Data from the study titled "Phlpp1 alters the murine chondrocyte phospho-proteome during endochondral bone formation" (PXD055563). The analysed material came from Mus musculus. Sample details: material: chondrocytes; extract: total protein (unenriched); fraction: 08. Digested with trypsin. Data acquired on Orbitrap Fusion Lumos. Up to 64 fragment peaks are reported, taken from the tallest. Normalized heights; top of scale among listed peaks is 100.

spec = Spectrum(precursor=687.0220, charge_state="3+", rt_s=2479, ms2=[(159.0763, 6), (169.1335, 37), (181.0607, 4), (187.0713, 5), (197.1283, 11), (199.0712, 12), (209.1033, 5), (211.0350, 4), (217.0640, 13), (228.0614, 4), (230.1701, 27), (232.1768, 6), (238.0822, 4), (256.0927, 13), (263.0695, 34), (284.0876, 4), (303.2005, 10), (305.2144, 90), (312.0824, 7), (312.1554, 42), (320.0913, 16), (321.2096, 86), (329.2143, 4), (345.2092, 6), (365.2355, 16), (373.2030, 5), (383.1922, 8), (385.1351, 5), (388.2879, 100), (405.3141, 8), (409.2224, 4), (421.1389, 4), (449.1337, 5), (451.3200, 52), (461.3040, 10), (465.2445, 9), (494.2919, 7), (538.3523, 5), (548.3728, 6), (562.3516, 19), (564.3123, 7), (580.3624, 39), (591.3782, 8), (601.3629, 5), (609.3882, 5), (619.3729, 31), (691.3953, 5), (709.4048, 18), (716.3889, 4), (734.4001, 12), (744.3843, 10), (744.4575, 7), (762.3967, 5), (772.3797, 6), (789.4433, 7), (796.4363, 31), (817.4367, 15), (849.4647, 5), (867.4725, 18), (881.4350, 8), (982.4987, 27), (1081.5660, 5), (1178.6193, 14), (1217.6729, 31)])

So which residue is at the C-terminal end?
The residue is lysine (K).

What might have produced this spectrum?
M(ox)DGEK(tmtpro)PVDASEEK(tmtpro)
Probability: 99%

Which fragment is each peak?
y1 +K(tmtpro): 451.3200
y2 +E: 580.3624
y3 +E: 709.4048
y4 +S: 796.4363
y5 +A: 867.4725
y6 +D: 982.4987
y7 +V: 1081.5660
y8 +P: 1178.6193
b2 +M(ox)D: 263.0695
b3 +G: 320.0913
b4 +E: 449.1337
b5 +K(tmtpro): 881.4350
y2-H2O: 562.3516
y3-H2O: 691.3953
y5-H2O: 849.4647
b2-CH4SO: 199.0712
b3-CH4SO: 256.0927
b4-CH4SO: 385.1351
b5-CH4SO: 817.4367
a4: 421.1389
int. PVD: 312.1554
int. PVDA: 383.1922
int. GEK(tmtpro)-H2O: 601.3629
int. GEK(tmtpro): 619.3729
int. DGEK(tmtpro): 734.4001
int. K(tmtpro)PVD: 744.4575
tag ion: 305.2144

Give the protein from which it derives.
Threonine--tRNA ligase 1, cytoplasmic (Tars1, Q9D0R2), residues 13 to 25.